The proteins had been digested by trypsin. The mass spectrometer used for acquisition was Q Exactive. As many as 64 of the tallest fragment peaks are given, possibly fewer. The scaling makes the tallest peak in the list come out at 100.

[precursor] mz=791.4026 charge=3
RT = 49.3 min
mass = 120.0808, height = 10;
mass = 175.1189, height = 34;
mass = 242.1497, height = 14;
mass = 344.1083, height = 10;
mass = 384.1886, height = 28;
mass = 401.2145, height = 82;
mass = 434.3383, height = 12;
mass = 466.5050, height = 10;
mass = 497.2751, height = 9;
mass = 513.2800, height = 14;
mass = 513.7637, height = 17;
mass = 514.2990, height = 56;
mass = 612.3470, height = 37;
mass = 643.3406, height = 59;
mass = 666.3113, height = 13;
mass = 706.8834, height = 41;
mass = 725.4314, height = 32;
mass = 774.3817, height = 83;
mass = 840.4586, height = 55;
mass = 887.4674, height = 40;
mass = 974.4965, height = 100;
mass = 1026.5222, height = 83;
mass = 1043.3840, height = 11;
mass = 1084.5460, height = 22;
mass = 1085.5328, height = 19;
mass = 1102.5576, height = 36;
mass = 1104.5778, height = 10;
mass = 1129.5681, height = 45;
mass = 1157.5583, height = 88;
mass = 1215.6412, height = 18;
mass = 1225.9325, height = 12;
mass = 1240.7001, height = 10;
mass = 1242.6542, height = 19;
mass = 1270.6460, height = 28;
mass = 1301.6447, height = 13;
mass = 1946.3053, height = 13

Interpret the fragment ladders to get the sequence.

From precursor m/z 791.4026 and charge 3+, the neutral mass comes to 2371.186 Da.

y ladder, starting at 19.018 for water plus a proton, read from the C-terminus:
y1 175.1189: +156.1011 = R
y3 401.2145: +226.0956 = possibly E + P
y4 514.2990: +113.0845 = L/I
y5 643.3406: +129.0416 = E
y6 774.3817: +131.0411 = M
y7 887.4674: +113.0857 = L/I
y8 974.4965: +87.0291 = S
y9 1102.5576: +128.0611 = Q
y10 1215.6412: +113.0836 = L/I
The last y ion falls 1156.55 short of MH+, which corresponds to a gap (residues unknown)

b ions read from the N-terminal end; the starting point is a proton (1.007):
b? 513.2800: +512.2727 = a gap (residues unknown)
b? 612.3470: +99.0670 = V
b? 725.4314: +113.0844 = L/I
b? 840.4586: +115.0272 = D
b? 1026.5222: +186.0636 = possibly W, or A + D, or E + G
b? 1157.5583: +131.0361 = M
b? 1270.6460: +113.0877 = L/I

Partial sequence: (512.2727 Da)VLD(186.0636 Da)MLQSLMEL(226.0956 Da)R. Read L as L or I.

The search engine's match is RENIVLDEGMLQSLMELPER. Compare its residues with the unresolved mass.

- RENI: calculated 512.271, observed 512.2727
- EG: calculated 186.064, observed 186.0636
- PE: calculated 226.095, observed 226.0956
The whole peptide comes to 2371.188 Da, against 2371.186 measured.

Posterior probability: 0.99
Identified fragments:
y1 175.12
internal LQ 242.15
y3-NH3 384.19
y3 401.21
y4-NH3 497.28
b4 513.28
b9(2+) 513.76
y4 514.30
b5 612.35
y5 643.34
b6 725.43
y6 774.38
b7 840.46
y7 887.47
y8 974.50
b9 1026.52
y9-H2O 1084.55
y9-NH3 1085.53
y9 1102.56
a10 1129.57
b10 1157.56
y10 1215.64
a11 1242.65
b11 1270.65